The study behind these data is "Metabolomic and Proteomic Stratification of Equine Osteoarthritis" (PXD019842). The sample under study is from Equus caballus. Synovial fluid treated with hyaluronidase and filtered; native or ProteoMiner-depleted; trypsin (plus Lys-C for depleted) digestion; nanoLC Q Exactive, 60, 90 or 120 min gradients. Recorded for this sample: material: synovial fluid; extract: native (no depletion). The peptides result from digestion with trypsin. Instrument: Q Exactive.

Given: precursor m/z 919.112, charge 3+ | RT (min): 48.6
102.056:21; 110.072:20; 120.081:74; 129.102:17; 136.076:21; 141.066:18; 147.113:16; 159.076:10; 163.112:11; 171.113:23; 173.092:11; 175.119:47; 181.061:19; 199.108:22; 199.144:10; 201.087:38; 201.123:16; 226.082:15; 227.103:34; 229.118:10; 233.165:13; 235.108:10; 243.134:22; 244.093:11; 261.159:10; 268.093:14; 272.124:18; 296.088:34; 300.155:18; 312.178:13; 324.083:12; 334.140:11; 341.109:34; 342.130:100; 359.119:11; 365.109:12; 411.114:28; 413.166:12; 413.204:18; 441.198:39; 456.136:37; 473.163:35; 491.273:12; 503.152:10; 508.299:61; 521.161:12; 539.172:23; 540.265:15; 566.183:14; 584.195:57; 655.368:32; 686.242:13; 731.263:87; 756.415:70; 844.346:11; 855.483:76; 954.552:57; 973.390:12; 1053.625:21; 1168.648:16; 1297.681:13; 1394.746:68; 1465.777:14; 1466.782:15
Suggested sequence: E(cam)GDDQFLEVAEAPEDVVVTFPVHR
Assignment confidence: 35%
Other contenders: (cam)-EGDDQFLEVAEAPEDVVVTFPVHR 30%; none of these 35%
Same sequence; the site is what is uncertain.
Precursor neutral mass: 2754.314 Da
Matched peaks for the leading candidate:
102.056:21 = imm E; 110.072:20 = imm H; 120.081:74 = imm F; 129.102:17 = unknown; 136.076:21 = unknown; 141.066:18 = unknown; 147.113:16 = unknown; 159.076:10 = a1; 163.112:11 = unknown; 171.113:23 = int(VA); 173.092:11 = int(AE-CO); 175.119:47 = y1; 181.061:19 = unknown; 199.108:22 = int(PE-CO); 199.144:10 = int(VV); 201.087:38 = int(AE); 201.123:16 = int(VT); 226.082:15 = b2-H2O; 227.103:34 = int(PE); 229.118:10 = int(EV); 233.165:13 = int(FL-CO); 235.108:10 = unknown; 243.134:22 = int(LE); 244.093:11 = b2; 261.159:10 = int(FL); 268.093:14 = unknown; 272.124:18 = int(AEA); 296.088:34 = unknown; 300.155:18 = int(EVA); 312.178:13 = y2; 324.083:12 = unknown; 334.140:11 = unknown; 341.109:34 = b3-H2O; 342.130:100 = int(PED); 359.119:11 = b3; 365.109:12 = unknown; 411.114:28 = unknown; 413.166:12 = int(APED); 413.204:18 = unknown; 441.198:39 = int(PEDV); 456.136:37 = b4-H2O; 473.163:35 = unknown; 491.273:12 = y4-NH3; 503.152:10 = unknown; 508.299:61 = y4; 521.161:12 = unknown; 539.172:23 = unknown; 540.265:15 = int(PEDVV); 566.183:14 = unknown; 584.195:57 = b5-H2O; 655.368:32 = y5; 686.242:13 = unknown; 731.263:87 = b6-H2O; 756.415:70 = y6; 844.346:11 = b7-H2O; 855.483:76 = y7; 954.552:57 = y8; 973.390:12 = b8-H2O; 1053.625:21 = y9; 1168.648:16 = y10; 1297.681:13 = y11; 1394.746:68 = y12; 1465.777:14 = y13; 1466.782:15 = y13 isotope